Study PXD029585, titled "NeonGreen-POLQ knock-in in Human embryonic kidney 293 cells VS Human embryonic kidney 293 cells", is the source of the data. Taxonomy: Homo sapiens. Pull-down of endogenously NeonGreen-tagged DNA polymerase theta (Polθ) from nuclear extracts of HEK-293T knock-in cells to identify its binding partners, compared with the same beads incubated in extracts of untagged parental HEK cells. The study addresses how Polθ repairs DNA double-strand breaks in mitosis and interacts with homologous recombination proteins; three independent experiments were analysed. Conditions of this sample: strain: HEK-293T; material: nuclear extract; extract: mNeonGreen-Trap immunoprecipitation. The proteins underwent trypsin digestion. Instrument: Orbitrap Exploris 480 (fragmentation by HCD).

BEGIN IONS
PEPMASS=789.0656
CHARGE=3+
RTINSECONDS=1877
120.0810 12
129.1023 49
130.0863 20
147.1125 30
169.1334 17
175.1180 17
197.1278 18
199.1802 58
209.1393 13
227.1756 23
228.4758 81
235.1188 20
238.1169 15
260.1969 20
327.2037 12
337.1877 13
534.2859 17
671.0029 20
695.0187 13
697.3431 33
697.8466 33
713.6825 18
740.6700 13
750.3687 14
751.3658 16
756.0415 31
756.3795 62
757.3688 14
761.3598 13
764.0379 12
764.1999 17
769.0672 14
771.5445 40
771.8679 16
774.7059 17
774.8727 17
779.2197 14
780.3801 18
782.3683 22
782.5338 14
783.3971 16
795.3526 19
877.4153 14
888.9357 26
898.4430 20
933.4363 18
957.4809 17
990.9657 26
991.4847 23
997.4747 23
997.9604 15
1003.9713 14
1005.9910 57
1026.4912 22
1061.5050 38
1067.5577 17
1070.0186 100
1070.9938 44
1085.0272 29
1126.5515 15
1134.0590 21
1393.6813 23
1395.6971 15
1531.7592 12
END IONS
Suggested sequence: VPSAPHFVHPNDHANREAELK - 0.90
Modified residues: none; Elemental formula: C104H157N33O31; Calculated mass: 2364.1723 Da; Organism: Homo sapiens; Neutral mass: 2364.175 Da
Identified fragments: 120.0810 -> Imm-F; 129.1023 -> y1-H2O+; 130.0863 -> y1-NH3+; 147.1125 -> y1+; 169.1334 -> a2+; 197.1278 -> b2+; 260.1969 -> y2+; 337.1877 -> b4-H2O+; 534.2859 -> y9++; 697.3431 -> y12++; 697.8466 -> y12++ 13C; 756.0415 -> y20+++; 756.3795 -> y20+++ 13C; 888.9357 -> b16++; 997.4747 -> y17-NH3++; 1005.9910 -> y17++; 1067.5577 -> y9+; 1085.0272 -> y19++; 1393.6813 -> y12+